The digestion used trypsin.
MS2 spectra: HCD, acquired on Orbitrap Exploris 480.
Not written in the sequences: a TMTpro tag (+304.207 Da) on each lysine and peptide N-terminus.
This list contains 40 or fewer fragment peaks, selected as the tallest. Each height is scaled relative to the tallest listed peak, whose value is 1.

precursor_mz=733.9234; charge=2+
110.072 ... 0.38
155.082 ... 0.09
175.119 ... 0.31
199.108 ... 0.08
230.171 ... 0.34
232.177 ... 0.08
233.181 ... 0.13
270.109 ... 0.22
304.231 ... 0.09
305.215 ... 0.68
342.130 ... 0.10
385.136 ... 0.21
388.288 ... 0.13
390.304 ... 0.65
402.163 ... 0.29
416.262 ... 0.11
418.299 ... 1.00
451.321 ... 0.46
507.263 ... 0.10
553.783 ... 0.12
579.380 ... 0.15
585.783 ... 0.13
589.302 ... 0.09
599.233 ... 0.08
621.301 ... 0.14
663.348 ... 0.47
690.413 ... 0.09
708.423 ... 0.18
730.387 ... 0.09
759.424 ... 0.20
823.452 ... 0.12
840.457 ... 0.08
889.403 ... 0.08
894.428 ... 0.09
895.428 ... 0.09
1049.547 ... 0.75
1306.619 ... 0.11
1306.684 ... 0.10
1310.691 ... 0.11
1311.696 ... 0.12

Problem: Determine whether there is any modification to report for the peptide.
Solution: No, none.

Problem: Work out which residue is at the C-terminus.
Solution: The residue is lysine (K).

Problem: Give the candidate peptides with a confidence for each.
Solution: LPEDDAAK, 98%

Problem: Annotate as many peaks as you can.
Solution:
451.321 → y1
708.423 → y4
823.452 → y5
1049.547 → y7
418.299 → b1
759.424 → b4
690.413 → y4-H2O
390.304 → a1
342.130 → int(PED)
599.233 → int(PEDDAA)
305.215 → cleaved tag